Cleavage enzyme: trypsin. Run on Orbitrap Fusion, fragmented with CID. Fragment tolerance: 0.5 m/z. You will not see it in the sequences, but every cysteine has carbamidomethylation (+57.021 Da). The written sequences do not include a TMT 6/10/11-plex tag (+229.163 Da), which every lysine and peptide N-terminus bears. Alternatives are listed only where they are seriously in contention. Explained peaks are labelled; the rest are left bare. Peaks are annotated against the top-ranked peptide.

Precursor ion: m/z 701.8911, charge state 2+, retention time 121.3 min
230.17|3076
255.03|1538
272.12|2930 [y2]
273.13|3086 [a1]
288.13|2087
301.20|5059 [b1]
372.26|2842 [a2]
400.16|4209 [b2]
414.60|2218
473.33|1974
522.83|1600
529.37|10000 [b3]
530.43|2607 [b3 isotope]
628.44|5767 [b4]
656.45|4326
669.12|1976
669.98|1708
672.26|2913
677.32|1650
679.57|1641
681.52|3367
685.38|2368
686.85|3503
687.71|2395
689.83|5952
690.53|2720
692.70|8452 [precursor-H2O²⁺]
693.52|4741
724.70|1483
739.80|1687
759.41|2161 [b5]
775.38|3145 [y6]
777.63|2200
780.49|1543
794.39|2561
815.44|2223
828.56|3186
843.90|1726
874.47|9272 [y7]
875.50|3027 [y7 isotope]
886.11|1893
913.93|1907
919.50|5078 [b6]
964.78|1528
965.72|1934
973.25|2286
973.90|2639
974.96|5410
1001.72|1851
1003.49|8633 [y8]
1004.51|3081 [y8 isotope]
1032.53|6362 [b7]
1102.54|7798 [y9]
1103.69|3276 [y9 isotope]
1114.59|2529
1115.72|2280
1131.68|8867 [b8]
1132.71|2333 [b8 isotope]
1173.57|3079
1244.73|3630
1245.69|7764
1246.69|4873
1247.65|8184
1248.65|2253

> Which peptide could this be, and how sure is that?
AVEVMCIVPR (prob. 0.99)